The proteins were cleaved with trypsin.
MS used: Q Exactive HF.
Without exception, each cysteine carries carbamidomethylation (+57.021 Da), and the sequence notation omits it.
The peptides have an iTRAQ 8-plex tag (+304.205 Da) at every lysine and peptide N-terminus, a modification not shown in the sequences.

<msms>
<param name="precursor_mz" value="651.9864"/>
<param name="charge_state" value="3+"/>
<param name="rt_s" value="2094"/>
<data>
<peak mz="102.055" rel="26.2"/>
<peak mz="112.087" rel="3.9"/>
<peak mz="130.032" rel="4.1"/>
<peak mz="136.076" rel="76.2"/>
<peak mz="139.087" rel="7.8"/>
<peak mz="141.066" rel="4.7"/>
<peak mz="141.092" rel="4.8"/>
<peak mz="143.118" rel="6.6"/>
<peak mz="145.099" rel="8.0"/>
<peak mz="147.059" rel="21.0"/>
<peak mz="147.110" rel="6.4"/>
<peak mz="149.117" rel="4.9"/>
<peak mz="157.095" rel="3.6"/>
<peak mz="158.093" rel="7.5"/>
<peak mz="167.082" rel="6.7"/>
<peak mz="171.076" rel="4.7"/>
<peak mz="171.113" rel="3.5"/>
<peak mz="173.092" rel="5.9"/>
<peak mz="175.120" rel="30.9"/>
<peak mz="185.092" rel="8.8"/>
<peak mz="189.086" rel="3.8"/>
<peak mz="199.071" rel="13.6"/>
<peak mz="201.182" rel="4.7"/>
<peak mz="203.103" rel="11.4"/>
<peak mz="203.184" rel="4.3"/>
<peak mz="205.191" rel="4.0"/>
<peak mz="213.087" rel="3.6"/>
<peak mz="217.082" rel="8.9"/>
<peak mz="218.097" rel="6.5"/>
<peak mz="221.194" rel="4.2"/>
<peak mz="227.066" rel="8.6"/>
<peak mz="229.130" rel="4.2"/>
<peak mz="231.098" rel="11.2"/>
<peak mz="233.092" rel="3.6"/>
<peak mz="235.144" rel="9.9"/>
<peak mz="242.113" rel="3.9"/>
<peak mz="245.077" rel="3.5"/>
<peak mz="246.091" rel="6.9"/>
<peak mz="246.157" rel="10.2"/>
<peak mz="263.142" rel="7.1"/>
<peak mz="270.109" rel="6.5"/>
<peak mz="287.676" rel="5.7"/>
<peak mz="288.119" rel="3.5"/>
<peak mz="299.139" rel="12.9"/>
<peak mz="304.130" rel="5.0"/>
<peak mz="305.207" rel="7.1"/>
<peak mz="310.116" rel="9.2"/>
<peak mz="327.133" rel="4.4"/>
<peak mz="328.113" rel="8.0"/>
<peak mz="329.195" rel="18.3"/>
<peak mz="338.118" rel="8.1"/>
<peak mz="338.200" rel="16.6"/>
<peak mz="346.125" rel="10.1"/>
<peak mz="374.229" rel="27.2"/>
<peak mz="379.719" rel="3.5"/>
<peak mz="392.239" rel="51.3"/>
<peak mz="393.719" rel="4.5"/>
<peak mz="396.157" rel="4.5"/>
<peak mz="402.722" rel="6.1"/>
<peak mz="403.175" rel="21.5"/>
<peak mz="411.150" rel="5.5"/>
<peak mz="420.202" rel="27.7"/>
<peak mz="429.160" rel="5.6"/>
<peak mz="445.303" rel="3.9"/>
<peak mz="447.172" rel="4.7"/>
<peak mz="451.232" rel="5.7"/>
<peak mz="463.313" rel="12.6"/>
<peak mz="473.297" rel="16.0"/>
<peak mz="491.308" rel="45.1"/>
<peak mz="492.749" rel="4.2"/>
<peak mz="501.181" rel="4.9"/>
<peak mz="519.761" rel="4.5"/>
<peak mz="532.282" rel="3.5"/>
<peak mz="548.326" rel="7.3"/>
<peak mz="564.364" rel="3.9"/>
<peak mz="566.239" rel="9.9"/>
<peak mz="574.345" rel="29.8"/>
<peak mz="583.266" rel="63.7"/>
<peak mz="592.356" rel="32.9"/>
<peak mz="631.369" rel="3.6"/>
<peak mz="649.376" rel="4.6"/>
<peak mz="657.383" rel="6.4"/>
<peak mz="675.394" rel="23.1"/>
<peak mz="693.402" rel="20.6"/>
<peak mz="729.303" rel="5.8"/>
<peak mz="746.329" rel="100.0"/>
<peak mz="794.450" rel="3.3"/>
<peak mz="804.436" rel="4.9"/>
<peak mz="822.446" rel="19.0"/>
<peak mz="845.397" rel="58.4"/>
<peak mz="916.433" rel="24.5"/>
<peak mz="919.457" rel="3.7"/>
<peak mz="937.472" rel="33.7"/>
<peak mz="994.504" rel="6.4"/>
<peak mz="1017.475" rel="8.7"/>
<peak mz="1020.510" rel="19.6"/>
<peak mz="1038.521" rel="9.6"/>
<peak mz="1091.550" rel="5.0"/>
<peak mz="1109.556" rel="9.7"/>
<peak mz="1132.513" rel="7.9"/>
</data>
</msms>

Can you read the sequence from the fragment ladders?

A neutral mass of 1952.937 Da follows from the precursor at m/z 651.9864 with charge 3+.

y series, C-terminal residue first, counted from water plus a proton (19.018):
y1 175.120: +156.102 = R
y2 246.157: +71.037 = A
y(n) 845.397: +599.240 = a gap that this step does not resolve
y(n) 916.433: +71.036 = A
y(n) 1017.475: +101.042 = T
y(n) 1132.513: +115.038 = D
Subtracting the last y ion from MH+: 821.43 = a gap that this step does not resolve

b ladder from the N-terminus, baseline proton = 1.007:
b1 392.239: +391.232 = S with the terminal +304.21
b2 491.308: +99.069 = V
b3 592.356: +101.048 = T
b4 693.402: +101.046 = T
b5 822.446: +129.044 = E
b6 937.472: +115.026 = D
b7 1038.521: +101.049 = T
b8 1109.556: +71.035 = A

What the steps support is SVTTEDTA[gap 599.240]AR; they leave the rest open.

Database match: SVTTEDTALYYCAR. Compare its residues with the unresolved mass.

The gap of 599.240 is LYYC[Carbamidomethyl], calculated 599.241.
The whole peptide comes to 1952.946 Da, against 1952.937 measured.

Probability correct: 99%
Ions assigned:
175.120  y(1)
246.157  y(2)
845.397  y(6)
916.433  y(7)
1017.475  y(8)
1132.513  y(9)
392.239  b(1)
491.308  b(2)
592.356  b(3)
693.402  b(4)
822.446  b(5)
937.472  b(6)
1038.521  b(7)
1109.556  b(8)
158.093  y(1)-17
229.130  y(2)-17
473.297  b(2)-18
574.345  b(3)-18
675.394  b(4)-18
804.436  b(5)-18
919.457  b(6)-18
1020.510  b(7)-18
1091.550  b(8)-18
463.313  a(2)
564.364  a(3)
794.450  a(5)
173.092  internal-TA
185.092  internal-TT-18
189.086  internal-DT-28
199.071  internal-DT-18
203.103  internal-TT
213.087  internal-TE-18
217.082  internal-DT
227.066  internal-ED-18
231.098  internal-TE
245.077  internal-ED
270.109  internal-DTA-18
288.119  internal-DTA
299.139  internal-YY-28
327.133  internal-YY
328.113  internal-TED-18
346.125  internal-TED
447.172  internal-TTED
102.055  imm(E)
112.087  imm(R-17)
136.076  imm(Y)